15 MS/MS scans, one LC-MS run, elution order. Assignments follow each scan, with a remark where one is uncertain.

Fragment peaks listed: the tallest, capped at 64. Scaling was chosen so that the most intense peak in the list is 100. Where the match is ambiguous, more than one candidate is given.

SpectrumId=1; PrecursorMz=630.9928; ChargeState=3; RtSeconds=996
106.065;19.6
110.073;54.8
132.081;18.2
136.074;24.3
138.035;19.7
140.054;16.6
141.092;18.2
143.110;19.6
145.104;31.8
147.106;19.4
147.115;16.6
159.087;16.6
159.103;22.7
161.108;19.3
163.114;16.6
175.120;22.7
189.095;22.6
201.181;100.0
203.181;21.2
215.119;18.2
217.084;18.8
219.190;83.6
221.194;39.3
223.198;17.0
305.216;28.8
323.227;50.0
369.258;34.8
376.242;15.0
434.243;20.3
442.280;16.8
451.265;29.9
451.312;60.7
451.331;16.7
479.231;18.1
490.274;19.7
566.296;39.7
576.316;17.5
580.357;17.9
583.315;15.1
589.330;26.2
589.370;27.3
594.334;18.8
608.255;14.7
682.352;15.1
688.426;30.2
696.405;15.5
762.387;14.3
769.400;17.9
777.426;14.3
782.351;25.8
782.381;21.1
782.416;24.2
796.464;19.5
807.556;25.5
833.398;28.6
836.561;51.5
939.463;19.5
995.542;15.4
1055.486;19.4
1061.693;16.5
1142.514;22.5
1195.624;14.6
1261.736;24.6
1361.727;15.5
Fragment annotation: y1 = 175.120 | whole tag = 305.216 | y4 = 442.280 | b3 = 589.370 | b4 = 688.426 | y7 = 833.398
Top candidate: (+304.21)-GQVVVGDVDEM(+15.99)VPAR
Confidence: fair, 70%
Other possibilities: (+304.21)-IAAQDGGDVDENARR (speculative, 20%)
Different peptides fit this precursor.

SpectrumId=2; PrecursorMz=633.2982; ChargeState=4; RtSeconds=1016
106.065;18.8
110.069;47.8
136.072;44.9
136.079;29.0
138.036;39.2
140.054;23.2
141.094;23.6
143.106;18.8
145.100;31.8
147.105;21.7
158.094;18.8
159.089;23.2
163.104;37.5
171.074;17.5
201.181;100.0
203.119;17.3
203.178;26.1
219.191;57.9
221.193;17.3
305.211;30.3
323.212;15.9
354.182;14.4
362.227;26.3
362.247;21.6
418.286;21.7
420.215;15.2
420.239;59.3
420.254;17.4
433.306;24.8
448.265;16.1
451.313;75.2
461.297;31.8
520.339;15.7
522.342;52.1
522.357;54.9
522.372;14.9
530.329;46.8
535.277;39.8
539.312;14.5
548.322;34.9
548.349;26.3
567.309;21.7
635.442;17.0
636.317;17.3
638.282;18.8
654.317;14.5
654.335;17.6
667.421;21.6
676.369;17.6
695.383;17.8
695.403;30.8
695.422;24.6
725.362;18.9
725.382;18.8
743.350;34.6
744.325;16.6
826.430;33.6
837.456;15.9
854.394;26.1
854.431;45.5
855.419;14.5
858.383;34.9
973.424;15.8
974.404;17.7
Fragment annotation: whole tag = 305.211 | b1 = 420.239 | y1-H2O = 433.306 | y1 = 451.313 | y2 = 522.357 | a2 = 539.312 | b2 = 567.309 | y3 = 635.442 | b3-H2O = 636.317 | b3 = 654.335 | b4 = 725.382 | a5 = 826.430 | b5 = 854.431
Top candidate: (+304.21)-DFSAEM(+15.99)QSDAYQSDIAK(+304.21)
Confidence: firm, 99%
Theoretical neutral mass: 2529.2155 Da
Precursor mass error: -20.4 ppm
Order not fixed by the main ion series: M6-D14

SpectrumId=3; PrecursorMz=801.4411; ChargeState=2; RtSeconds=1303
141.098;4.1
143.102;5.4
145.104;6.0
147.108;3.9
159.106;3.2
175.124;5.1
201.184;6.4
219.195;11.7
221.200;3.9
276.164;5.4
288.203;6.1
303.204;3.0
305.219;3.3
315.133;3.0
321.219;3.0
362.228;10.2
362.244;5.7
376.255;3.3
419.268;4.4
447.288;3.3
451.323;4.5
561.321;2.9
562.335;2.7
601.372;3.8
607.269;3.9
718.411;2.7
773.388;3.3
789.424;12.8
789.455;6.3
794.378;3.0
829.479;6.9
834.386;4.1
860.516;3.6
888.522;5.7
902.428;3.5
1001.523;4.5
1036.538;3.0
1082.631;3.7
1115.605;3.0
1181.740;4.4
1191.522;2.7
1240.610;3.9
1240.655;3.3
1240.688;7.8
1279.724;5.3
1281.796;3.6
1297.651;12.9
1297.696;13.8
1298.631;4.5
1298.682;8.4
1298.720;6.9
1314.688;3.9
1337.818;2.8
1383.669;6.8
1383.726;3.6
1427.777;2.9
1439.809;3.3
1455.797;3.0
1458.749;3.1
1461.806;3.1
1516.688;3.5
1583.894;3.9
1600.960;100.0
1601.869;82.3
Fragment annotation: y2 = 288.203 | y5 = 601.372 | y7 = 829.479 | b7 = 1001.523 | y11 = 1240.655 | b10-NH3 = 1297.651 | b10 = 1314.688 | b11 = 1427.777
Top candidate: (+304.21)-GPAQDEVIAELR
Confidence: good, 90%
Theoretical neutral mass: 1600.8727 Da
Precursor mass error: -3.2 ppm
Order not fixed by the main ion series: P2-D5, E6-V7, I8-E10

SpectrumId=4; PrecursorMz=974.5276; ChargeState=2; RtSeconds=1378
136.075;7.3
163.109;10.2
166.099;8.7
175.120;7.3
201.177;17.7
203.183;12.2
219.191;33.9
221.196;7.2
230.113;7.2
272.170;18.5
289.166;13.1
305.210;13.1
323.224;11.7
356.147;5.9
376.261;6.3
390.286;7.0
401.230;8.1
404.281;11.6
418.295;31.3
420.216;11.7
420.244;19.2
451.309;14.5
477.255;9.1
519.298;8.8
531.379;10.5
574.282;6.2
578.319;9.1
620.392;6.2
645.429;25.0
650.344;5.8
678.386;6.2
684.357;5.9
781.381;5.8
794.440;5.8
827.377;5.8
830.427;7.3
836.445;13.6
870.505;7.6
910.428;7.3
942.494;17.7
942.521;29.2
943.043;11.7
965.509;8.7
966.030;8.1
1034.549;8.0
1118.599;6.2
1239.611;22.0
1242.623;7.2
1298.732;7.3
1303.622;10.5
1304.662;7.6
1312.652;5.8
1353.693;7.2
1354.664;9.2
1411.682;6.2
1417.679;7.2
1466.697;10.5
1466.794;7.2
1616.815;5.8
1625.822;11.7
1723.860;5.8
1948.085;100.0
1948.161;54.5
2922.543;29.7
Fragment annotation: y1 = 175.120 | y2 = 272.170 | b1 = 418.295 | b2 = 531.379 | b3 = 645.429 | y7 = 830.427 | parent-CH4SO^2 = 942.521 | parent-H2O^2 = 965.509 | b7 = 1118.599 | y11 = 1303.622 | y12 = 1417.679
Top candidate: (+304.21)-LINPQTM(+15.99)MLGQEPR
Confidence: good, 85%
Other possibilities: (+304.21)-LINPQTMM(+15.99)LGQEPR (speculative, 5%)
The doubt is over which residue is modified.
Theoretical neutral mass: 1947.0225 Da
Precursor mass error: +9.3 ppm
Order not fixed by the main ion series: P4-M7, M8-E12

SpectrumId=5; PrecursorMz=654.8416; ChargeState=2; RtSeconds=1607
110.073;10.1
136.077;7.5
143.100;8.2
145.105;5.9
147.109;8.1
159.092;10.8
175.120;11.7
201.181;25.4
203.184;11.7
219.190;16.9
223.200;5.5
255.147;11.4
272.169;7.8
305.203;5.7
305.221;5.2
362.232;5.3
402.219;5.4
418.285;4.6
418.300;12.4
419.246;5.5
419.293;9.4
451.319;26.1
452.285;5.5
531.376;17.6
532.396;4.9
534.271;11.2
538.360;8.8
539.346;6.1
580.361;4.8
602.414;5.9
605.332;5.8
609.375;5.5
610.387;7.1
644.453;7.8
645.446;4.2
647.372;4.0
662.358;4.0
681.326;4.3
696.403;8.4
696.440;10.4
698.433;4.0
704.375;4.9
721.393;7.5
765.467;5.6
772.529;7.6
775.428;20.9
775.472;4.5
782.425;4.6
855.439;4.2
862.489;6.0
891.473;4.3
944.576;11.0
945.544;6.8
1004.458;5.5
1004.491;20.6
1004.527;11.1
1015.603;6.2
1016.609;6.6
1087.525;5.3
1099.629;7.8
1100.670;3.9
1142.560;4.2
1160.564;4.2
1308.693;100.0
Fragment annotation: W immonium = 159.092 | y1 = 175.120 | y2-NH3 = 255.147 | y2 = 272.169 | b1 = 362.232 | y3-NH3 = 402.219 | y3 = 419.246 | b4 = 647.372 | b5 = 704.375 | y6 = 775.428
Top candidate: (+304.21)-GGDLGWFPR
Confidence: good, 90%
Theoretical neutral mass: 1307.6929 Da
Precursor mass error: -18.5 ppm
Order not fixed by the main ion series: G2-D3

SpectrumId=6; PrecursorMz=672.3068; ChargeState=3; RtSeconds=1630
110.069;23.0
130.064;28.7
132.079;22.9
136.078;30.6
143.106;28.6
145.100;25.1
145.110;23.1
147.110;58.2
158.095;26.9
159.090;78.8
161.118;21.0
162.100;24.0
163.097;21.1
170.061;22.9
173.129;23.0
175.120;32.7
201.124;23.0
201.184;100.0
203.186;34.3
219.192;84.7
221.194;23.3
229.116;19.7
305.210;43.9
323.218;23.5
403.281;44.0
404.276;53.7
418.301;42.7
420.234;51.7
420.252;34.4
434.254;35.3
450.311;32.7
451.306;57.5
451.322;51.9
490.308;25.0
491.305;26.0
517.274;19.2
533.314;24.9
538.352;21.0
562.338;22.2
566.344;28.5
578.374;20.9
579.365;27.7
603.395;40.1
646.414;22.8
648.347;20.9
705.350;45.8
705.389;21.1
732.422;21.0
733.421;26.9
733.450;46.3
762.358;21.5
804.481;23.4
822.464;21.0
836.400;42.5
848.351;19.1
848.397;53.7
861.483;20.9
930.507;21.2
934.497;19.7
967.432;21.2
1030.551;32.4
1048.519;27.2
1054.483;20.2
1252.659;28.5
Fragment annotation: y1-NH3 = 158.095 | y1 = 175.120 | whole tag = 305.210 | b1 = 420.234 | a2 = 491.305 | y5 = 517.274 | b3 = 648.347 | b5 = 836.400 | b7 = 1054.483
Top candidate: (+304.21)-DVEGMMSISDEAAEAR
Confidence: good, 90%
Theoretical neutral mass: 2013.9290 Da
Precursor mass error: -15.1 ppm
Order not fixed by the main ion series: V2-E3, G4-M5, M6-S7, I8-E11, A12-A15

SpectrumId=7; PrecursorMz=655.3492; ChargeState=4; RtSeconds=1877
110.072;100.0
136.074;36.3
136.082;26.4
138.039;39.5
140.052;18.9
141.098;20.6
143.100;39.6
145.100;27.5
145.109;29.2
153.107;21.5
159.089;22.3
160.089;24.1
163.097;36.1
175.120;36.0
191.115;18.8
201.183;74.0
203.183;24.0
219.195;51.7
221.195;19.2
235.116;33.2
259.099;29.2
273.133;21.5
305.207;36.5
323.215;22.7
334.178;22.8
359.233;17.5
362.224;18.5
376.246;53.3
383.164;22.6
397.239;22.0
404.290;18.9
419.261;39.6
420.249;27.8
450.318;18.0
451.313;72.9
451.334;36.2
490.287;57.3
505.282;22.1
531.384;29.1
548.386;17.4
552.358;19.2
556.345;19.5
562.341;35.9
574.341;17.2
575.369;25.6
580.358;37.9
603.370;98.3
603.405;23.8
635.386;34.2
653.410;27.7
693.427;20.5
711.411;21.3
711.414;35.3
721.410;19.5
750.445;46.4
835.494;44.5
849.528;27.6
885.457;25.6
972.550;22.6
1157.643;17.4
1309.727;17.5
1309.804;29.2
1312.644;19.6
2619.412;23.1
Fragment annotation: H immonium = 110.072 | Y immonium = 136.074 | y1 = 175.120 | y3 = 359.233 | b1 = 419.261 | b2 = 490.287 | y4-NH3 = 505.282 | b3 = 603.370 | y5 = 635.386 | b4 = 750.445 | y7 = 835.494 | b5 = 849.528 | y15^2 = 885.457 | y8 = 972.550 | y10 = 1157.643
Top candidate: (+304.21)-NALFVPHYNTNAHSIIYALR
Confidence: firm, 99%
Theoretical neutral mass: 2617.4072 Da
Precursor mass error: -15.1 ppm
Order not fixed by the main ion series: P6-T10, N11-A12, S14-I15, I16-Y17, A18-L19

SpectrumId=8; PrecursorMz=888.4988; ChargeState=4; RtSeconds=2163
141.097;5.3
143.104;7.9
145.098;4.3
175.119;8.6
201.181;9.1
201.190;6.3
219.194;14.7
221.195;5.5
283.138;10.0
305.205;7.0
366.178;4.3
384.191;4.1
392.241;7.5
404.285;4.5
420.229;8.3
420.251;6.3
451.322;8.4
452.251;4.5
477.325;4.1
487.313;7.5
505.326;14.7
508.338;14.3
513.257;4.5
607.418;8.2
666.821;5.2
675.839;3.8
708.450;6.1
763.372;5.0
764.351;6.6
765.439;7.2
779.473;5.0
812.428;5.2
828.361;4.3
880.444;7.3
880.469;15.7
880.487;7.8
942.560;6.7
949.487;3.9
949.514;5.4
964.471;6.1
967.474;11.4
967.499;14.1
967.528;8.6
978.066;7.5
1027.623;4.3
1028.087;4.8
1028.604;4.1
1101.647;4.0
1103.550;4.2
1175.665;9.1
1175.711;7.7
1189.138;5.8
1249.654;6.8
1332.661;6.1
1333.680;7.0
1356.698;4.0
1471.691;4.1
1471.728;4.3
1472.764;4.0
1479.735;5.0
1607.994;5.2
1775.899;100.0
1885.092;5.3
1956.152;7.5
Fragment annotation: int PGQ = 283.138 | b1 = 392.241 | y1 = 451.322 | a2 = 477.325 | b2-H2O = 487.313 | b2 = 505.326 | y2 = 508.338 | y3 = 607.418 | y4 = 708.450 | b4 = 765.439 | b5 = 880.469 | y12^2 = 942.560 | b6-H2O = 949.487 | b6 = 967.499 | y13^2 = 978.066 | y14^2 = 1027.623 | b8-H2O = 1103.550 | y9 = 1175.711 | b9 = 1249.654 | b10-H2O = 1332.661 | b10-NH3 = 1333.680 | b22^2 = 1472.764 | b11-H2O = 1479.735 | y10 = 1607.994
Top candidate: (+304.21)-SLPYDSPGQTFVAFEK(+304.21)PEGLATVGK(+304.21)
Confidence: firm, 99%
Theoretical neutral mass: 3549.9487 Da
Precursor mass error: +4.9 ppm
Order not fixed by the main ion series: P3-Y4, P7-Q9, T10-F11, F14-E15, P17-A21

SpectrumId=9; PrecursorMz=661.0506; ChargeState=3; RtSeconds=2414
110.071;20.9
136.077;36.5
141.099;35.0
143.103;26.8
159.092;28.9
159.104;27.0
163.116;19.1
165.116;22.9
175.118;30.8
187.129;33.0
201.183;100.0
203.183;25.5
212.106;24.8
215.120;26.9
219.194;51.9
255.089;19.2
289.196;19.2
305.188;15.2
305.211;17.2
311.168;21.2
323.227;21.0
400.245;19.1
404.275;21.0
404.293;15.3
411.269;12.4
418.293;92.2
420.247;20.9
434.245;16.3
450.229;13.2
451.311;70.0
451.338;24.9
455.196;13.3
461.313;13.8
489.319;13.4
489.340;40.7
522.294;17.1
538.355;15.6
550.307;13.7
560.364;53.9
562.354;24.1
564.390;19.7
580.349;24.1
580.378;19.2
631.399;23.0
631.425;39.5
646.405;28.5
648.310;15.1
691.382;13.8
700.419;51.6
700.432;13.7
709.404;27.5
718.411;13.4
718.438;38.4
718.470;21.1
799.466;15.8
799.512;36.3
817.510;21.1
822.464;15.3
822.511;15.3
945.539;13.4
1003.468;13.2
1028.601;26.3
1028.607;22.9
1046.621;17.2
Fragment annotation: whole tag = 305.211 | b1 = 418.293 | y1 = 451.311 | b2 = 489.340 | b3 = 560.364 | y2-H2O = 562.354 | b4 = 631.399 | y3-H2O = 691.382 | b5-H2O = 700.432 | y3 = 709.404 | b5 = 718.438 | b6-H2O = 799.512 | b6 = 817.510 | b8-H2O = 1028.601 | b8 = 1046.621
Top candidate: (+304.21)-LAAASVQTLLEEK(+304.21)
Confidence: firm, 99%
Theoretical neutral mass: 1980.1717 Da
Precursor mass error: -21.0 ppm
Order not fixed by the main ion series: Q7-T8

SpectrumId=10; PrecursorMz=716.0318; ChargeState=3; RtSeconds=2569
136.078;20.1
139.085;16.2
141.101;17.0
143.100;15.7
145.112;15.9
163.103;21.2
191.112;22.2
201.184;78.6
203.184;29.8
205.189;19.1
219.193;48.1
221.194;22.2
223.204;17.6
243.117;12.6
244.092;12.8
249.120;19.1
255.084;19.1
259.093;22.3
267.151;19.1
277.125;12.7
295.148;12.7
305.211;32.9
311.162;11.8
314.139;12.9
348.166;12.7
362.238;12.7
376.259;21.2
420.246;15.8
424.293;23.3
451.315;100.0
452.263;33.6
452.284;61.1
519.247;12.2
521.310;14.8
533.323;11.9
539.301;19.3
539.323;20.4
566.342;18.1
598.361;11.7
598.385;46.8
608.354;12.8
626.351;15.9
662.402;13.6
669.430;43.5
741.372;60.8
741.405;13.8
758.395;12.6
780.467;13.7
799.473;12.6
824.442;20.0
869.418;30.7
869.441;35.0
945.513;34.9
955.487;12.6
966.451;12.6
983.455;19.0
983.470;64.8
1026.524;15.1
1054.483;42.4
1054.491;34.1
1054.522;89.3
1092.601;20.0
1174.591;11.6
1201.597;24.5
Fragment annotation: int DQ = 244.092 | int FF-CO = 267.151 | int FF = 295.148 | a1 = 424.293 | y1 = 451.315 | b1 = 452.284 | b2-H2O = 521.310 | b2 = 539.323 | a3 = 598.361 | y2 = 598.385 | b3 = 626.351 | y3 = 669.430 | b4 = 741.372 | y4-H2O = 780.467 | b5 = 869.441 | a6 = 955.487 | b6-NH3 = 966.451 | b6 = 983.470 | a7 = 1026.524 | b7 = 1054.522 | y6 = 1092.601 | b8 = 1201.597
Top candidate: (+304.21)-FSSDQNAFFEAFK(+304.21)
Confidence: firm, 99%
Theoretical neutral mass: 2145.0992 Da
Precursor mass error: -11.9 ppm
Order not fixed by the main ion series: F9-E10

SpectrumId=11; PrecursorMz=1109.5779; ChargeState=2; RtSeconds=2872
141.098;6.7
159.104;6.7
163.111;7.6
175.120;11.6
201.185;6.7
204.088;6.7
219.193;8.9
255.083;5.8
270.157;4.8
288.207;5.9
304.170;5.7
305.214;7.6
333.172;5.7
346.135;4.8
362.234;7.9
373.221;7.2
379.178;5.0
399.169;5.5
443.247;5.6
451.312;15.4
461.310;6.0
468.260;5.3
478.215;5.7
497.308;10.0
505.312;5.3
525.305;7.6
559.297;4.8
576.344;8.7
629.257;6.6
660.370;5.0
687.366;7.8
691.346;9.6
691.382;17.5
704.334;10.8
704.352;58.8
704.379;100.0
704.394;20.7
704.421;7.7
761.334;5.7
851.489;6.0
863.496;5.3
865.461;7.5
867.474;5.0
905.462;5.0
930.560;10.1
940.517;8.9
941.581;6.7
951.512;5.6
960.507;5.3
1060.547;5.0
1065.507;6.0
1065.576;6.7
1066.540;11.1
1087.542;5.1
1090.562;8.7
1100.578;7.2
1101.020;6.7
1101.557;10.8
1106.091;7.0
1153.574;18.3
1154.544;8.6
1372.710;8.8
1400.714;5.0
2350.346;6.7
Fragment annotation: y1 = 175.120 | whole tag = 305.214 | y3 = 373.221 | b1 = 461.310 | b2 = 576.344 | b9-H2O^2 = 691.346 | y6 = 704.379 | b5 = 951.512 | b7 = 1153.574
Top candidate: (+304.21)-RDDFLSDVFDPFSPTR
Confidence: good, 90%
Theoretical neutral mass: 2217.1009 Da
Precursor mass error: +18.2 ppm
Order not fixed by the main ion series: D3-L5, S6-D7, V8-D10, P11-S13, P14-T15

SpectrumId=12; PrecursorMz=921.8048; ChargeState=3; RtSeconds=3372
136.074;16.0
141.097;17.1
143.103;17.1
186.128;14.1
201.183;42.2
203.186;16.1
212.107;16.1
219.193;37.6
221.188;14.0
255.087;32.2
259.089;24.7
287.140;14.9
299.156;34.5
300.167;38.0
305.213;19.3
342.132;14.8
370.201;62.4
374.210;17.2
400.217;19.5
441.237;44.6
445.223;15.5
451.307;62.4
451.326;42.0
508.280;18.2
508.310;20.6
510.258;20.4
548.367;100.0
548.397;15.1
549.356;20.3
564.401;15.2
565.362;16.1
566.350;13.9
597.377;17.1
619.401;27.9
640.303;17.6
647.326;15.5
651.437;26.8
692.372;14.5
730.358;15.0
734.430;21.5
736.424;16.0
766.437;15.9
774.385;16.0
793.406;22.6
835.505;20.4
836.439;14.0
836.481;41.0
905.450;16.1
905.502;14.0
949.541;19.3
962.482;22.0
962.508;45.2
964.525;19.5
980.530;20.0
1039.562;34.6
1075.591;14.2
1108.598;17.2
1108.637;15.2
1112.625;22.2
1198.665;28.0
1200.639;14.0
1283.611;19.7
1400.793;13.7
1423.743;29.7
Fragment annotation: Y immonium = 136.074 | whole tag = 305.213 | y4 = 508.280 | b2 = 565.362 | y8 = 962.482 | y11 = 1283.611
Top candidate: (+304.21)-FLPGFEAVEADSSFPELDYGIR
Confidence: tentative, 60%

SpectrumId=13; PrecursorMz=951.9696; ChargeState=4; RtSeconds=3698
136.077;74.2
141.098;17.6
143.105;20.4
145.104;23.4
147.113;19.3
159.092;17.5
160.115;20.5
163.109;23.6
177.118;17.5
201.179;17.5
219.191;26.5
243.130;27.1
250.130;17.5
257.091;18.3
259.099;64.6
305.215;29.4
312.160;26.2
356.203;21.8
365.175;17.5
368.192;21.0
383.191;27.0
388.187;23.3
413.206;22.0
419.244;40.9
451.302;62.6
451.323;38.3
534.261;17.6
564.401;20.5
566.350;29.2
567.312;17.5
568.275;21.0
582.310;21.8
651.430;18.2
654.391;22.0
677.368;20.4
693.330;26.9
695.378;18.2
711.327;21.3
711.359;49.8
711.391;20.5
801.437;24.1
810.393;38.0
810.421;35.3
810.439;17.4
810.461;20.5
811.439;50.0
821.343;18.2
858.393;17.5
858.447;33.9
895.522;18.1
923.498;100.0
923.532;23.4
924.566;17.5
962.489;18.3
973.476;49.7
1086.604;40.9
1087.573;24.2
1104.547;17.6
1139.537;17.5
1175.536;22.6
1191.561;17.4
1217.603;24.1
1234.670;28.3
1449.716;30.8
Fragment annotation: Y immonium = 136.077 | y1 = 451.323 | y2 = 566.350 | b2 = 582.310 | y3-H2O = 677.368 | y3 = 695.378 | b3 = 711.359 | b4 = 810.421 | y4 = 858.447 | a5 = 895.522 | b5 = 923.498 | y5 = 973.476 | y7 = 1217.603 | b9 = 1449.716
Top candidate: (+304.21)-NYEVIYFTDPVDEYLMQYLMDYEDK(+304.21)
Confidence: good, 90%
Theoretical neutral mass: 3803.8088 Da
Precursor mass error: +10.6 ppm
Order not fixed by the main ion series: N1-Y2, Y6-D9, P10-Y18, L19-M20

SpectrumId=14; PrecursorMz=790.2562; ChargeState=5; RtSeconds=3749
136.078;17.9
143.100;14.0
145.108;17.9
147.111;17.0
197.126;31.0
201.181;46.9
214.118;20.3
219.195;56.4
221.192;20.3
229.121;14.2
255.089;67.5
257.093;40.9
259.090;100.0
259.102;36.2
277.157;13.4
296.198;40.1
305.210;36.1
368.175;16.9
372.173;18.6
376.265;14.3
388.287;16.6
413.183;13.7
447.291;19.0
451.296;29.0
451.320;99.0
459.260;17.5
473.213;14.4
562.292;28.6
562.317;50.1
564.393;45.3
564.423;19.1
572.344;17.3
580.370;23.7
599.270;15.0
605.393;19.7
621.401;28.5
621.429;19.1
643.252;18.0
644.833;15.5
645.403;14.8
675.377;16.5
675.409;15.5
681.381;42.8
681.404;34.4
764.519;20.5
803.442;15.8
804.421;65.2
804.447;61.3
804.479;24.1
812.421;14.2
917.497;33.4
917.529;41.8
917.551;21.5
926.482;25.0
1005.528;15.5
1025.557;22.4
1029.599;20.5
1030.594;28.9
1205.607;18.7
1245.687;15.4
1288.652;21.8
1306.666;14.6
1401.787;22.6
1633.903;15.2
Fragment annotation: Y immonium = 136.078 | int PVV = 296.198 | b2 = 447.291 | y1 = 451.320 | int PVVY = 459.260 | b3 = 562.317 | int PVVYL = 572.344 | y2 = 580.370 | int TAK(+304.21) = 605.393 | b4 = 675.409 | y3 = 681.404 | b5 = 804.447 | b6 = 917.529 | y5 = 926.482 | y6 = 1025.557 | b7 = 1030.594 | b9 = 1245.687 | b12 = 1633.903
Top candidate: (+304.21)-AADIEIINTFQLLTAK(+304.21)PVVYLVNMTEK(+304.21)
Confidence: firm, 99%
Theoretical neutral mass: 3946.2621 Da
Precursor mass error: -4.4 ppm
Order not fixed by the main ion series: A1-A2, N8-T9, F10-L12, L13-L21, N23-M24

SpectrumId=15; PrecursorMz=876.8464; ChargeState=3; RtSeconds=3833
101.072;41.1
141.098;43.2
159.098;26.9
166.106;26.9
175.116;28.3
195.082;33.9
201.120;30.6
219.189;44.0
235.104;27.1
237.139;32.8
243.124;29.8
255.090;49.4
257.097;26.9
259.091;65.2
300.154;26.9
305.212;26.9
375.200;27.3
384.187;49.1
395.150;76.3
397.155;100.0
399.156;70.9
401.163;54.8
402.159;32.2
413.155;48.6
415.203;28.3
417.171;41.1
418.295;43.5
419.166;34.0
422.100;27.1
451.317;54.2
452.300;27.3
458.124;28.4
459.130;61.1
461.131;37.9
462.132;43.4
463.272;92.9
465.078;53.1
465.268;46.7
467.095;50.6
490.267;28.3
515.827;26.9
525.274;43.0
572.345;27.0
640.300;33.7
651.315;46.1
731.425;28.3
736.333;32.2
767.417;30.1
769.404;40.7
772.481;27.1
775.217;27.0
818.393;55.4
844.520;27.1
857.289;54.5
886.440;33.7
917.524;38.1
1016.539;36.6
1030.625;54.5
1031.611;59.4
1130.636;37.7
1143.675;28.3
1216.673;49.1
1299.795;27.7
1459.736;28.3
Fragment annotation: y1 = 175.116 | whole tag = 305.212 | b1 = 418.295 | y8 = 772.481 | b6 = 917.524 | b7 = 1030.625 | b8 = 1143.675 | y14 = 1216.673 | b10 = 1299.795
Top candidate: (+304.21)-LALEEGLLVGISSGAAAAAAISLAR
Confidence: good, 90%
Theoretical neutral mass: 2627.5165 Da
Precursor mass error: +0.3 ppm
Order not fixed by the main ion series: A2-G6, V9-G10, S12-A17, A18-A24

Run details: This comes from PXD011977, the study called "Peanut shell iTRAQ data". The sample was prepared from Arachis hypogaea. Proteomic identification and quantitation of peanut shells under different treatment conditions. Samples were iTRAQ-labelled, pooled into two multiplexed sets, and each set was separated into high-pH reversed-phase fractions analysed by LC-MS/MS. Conditions of this sample: run type: fraction series; material: shell; extract: high-pH reversed-phase peptide fraction; itraq channels: mixed treatment conditions. Peptides were produced with trypsin as the protease. The experiment used TripleTOF 5600 as its mass spectrometer.